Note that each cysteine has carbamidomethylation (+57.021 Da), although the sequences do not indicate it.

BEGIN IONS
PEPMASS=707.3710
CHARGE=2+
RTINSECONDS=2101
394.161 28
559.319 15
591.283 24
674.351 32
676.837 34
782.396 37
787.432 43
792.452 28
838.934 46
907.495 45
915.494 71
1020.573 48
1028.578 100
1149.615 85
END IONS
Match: TYEIDSQFLIGK
Posterior probability: 0.90
Modified residues: none
Calculated monoisotopic mass: 1412.7187 Da
Error: +6.2 ppm
Intensity explained: 32%
Stretches of unproven order: T1-Y2, D5-K12
Ion assignments: 1149.615 is y(10); 1020.573 is y(9); 907.495 is y(8); 394.161 is b(3)
Probably co-isolated: GGIGVIQIDEAALR, charge 2, m/z 706.40; its peaks: 559.319 is y(5); 674.351 is y(6); 787.432 is y(7); 915.494 is y(8); 1028.578 is y(9)

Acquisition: In terms of species, the sample is from Arabidopsis thaliana. Conditions of this sample: material: rosette leaf, StrepTactin affinity eluate. Protease used: trypsin. The spectra were recorded on Q Exactive.